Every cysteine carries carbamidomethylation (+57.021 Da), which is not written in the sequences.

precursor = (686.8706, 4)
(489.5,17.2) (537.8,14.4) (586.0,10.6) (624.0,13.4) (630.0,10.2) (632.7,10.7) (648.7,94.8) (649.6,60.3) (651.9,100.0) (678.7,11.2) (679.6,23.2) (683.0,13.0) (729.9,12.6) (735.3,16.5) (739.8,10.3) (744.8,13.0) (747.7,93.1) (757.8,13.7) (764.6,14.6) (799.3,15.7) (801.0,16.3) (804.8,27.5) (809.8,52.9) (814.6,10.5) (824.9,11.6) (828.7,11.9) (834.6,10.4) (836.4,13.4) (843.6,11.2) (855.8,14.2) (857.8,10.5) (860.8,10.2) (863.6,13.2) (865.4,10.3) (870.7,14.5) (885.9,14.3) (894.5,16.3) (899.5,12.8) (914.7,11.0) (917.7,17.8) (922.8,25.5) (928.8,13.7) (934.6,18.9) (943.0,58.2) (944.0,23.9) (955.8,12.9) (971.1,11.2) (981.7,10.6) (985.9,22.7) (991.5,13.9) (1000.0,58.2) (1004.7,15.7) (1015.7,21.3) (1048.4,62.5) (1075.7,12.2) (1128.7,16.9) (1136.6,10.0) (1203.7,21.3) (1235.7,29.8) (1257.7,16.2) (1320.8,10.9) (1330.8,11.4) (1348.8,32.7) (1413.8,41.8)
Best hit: SLAQHIPGPGGIEGVKGAASGIVCELAR
Confidence: confident
PTMs: only the fixed ones | Elemental formula: C118H198N36O37S | Error: +3.4 ppm | Cleavages seen: 12 of 27 | From protein: Syntaxin-binding protein 5 isoform X1 (STXBP5, A0A6J0V024) | Position in protein: 1078-1105 | Species: Pogona vitticeps
Ions assigned: 648.7 is y5; 860.8 is y7 +IV; 917.7 is y8 +G; 1004.7 is y9 +S; 1075.7 is y10 +A; 1203.7 is y12 +GA; 744.8 is y15 2+ +GVK; 922.8 is y19 2+; 971.1 is y20 2+ +P; 1048.4 is y22 2+ +PG; 804.8 is b8; 1015.7 is b11 +PGG; 1257.7 is b13 +IE; 1413.8 is b15 +GV; 914.7 is b20 2+; 943.0 is b21 2+ +G; 747.7 is y6 or b7; 1000.0 is y21 2+ or b22 2+; 1128.7 is b12 or y11-H2O

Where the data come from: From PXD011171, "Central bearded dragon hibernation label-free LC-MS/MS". The sample was obtained from Pogona vitticeps. Proteolysis: trypsin. MS instrument: Orbitrap Fusion Lumos. Fragment masses are of low resolution, good to about 0.5 m/z.